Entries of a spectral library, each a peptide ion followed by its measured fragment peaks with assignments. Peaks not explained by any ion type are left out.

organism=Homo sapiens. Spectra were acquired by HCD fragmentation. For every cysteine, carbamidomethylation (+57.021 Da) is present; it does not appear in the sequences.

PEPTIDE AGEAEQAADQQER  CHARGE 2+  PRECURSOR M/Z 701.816
#1 129.066 (I=17) (b2)
#2 173.094 (I=8) (EA-CO internal)
#3 175.120 (I=75) (y1)
#4 187.072 (I=15) (GE internal)
#5 201.087 (I=47) (EA internal)
#6 240.097 (I=13) (b3-H2O)
#7 257.125 (I=9) (QQ internal)
#8 258.109 (I=66) (b3)
#9 304.162 (I=10) (y2)
#10 311.138 (I=13) (b4-H2O)
#11 329.146 (I=32) (b4)
#12 432.221 (I=11) (y3)
#13 440.180 (I=12) (b5-H2O)
#14 560.278 (I=66) (y4)
#15 675.307 (I=51) (y5)
#16 746.346 (I=95) (y6)
#17 817.382 (I=100) (y7)
#18 928.417 (I=42) (y8-NH3)
#19 945.449 (I=56) (y8)
#20 1074.481 (I=40) (y9)
Probability: 99%

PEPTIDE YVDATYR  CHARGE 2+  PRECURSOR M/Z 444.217
#1 136.076 (I=44) (imm. Y)
#2 175.119 (I=3) (y1)
#3 235.145 (I=78) (a2)
#4 263.140 (I=14) (b2)
#5 321.156 (I=2) (y2-NH3)
#6 338.184 (I=2) (y2)
#7 378.168 (I=3) (b3)
#8 422.203 (I=1) (y3-NH3)
#9 439.231 (I=5) (y3)
#10 492.255 (I=1) (y4-H2O)
#11 510.268 (I=21) (y4)
#12 607.287 (I=2) (y5-H2O)
#13 608.273 (I=2) (y5-NH3)
#14 625.295 (I=100) (y5)
#15 724.364 (I=10) (y6)
Probability: 99%

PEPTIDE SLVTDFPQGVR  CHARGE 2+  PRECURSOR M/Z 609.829
#1 120.082 (I=9) (imm. F)
#2 173.129 (I=100) (a2)
#3 175.120 (I=12) (y1)
#4 183.113 (I=4) (b2-H2O)
#5 201.124 (I=81) (b2)
#6 217.082 (I=3) (TD internal)
#7 226.119 (I=4) (PQ internal)
#8 278.665 (I=3) (y5++)
#9 282.183 (I=5) (b3-H2O)
#10 298.141 (I=8) (VTD-H2O internal)
#11 300.194 (I=8) (b3)
#12 316.151 (I=5) (VTD internal)
#13 331.210 (I=6) (y3)
#14 382.208 (I=3) (PQGV internal)
#15 383.232 (I=3) (b4-H2O)
#16 459.270 (I=3) (y4)
#17 539.296 (I=7) (y5-NH3)
#18 556.323 (I=65) (y5)
#19 686.366 (I=5) (y6-NH3)
#20 703.392 (I=92) (y6)
#21 818.419 (I=34) (y7)
#22 901.449 (I=3) (y8-H2O)
#23 919.466 (I=56) (y8)
#24 1000.528 (I=3) (y9-H2O)
#25 1018.535 (I=21) (y9)
Probability: 99%